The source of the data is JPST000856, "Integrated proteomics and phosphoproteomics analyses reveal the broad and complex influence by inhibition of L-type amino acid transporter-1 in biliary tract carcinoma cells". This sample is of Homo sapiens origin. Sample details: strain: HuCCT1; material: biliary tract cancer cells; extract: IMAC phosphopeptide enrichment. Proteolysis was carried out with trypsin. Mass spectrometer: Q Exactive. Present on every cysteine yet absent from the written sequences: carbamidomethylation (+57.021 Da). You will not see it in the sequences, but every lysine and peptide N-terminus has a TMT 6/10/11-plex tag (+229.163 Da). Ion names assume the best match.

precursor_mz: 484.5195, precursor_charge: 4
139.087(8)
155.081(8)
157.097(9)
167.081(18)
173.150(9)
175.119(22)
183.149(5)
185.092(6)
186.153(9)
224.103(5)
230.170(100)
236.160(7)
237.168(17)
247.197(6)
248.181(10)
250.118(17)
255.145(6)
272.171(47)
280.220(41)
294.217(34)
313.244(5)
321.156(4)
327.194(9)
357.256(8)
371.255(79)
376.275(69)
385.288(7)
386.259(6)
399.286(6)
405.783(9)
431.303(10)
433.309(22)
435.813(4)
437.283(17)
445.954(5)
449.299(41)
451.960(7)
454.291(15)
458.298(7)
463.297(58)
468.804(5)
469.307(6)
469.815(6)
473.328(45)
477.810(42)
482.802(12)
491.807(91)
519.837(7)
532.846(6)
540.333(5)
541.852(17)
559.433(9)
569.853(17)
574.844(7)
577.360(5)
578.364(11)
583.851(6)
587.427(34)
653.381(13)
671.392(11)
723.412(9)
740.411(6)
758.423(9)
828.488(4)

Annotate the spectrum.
[(376.275, "y1 +K"), (473.328, "y2 +P"), (237.168, "y2^2"), (587.427, "b1 +K"), (294.217, "b1^2"), (371.255, "b3^2 +PG"), (463.297, "b5^2 +PS"), (491.807, "b6^2 +G"), (540.333, "b7^2 +P"), (583.851, "b8^2 +S"), (671.392, "y4-98"), (758.423, "y5-98"), (454.291, "b5-18^2"), (482.802, "b6-18^2"), (574.844, "b8-18^2"), (559.433, "a1"), (155.081, "internal-PG"), (157.097, "internal-PS-28"), (167.081, "internal-PS-18"), (185.092, "internal-PS"), (230.170, "cleaved tag")]

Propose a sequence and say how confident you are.
KPGPSGPSES[Phospho]PK
Confidence in the match: high, 90%
Next best: KPGPSGPS[Phospho]ESPK (very low, 5%)
Same sequence; the site is what is uncertain.

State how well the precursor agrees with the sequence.
We calculate m/z 484.5193, so the error is +0.3 ppm.

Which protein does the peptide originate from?
Chromosome alignment-maintaining phosphoprotein 1 (CHAMP1, Q96JM3), residues 498 to 509.

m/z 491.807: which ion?
The signal at m/z 491.807 is annotated b6^2: the first 6 residues (KPGPSG), charge 2+.